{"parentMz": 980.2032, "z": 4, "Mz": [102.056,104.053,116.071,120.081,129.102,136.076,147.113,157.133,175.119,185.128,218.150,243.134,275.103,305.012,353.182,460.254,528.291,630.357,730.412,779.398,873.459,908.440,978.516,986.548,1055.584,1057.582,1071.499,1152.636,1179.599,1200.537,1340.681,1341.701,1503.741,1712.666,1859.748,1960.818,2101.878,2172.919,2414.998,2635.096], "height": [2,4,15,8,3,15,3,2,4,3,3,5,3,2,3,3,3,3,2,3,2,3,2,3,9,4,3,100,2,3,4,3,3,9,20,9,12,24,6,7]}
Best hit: EREAGNDEAHLMDEDFVE[Methyl]ALEYGMPPTGGLGIGIDR
ID confidence: 30%
Observed mass: 3916.784 Da
Ions assigned: y12 (1152.636); b19 (2172.919); b16 (1859.748); immonium Y (136.076); b18 (2101.878); y11 (1055.584); b15 (1712.666); immonium F (120.081); b23 (2635.096); b21 (2414.998); internal-VE[Methyl] (243.134); immonium M (104.053); y14 (1340.681); y1 (175.119); y6 (630.357); y15 (1503.741); internal-PPTG (353.182); internal-AL (185.128); y4 (460.254); y11²⁺ (528.291); y17²⁺ (873.459); internal-AL-CO (157.133); a1 (102.056)

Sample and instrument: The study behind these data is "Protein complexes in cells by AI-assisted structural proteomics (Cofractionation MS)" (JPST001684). The sample originates from Bacillus subtilis subsp. subtilis str. 168. Enzymatic digestion was performed using trypsin. Spectra from Q Exactive.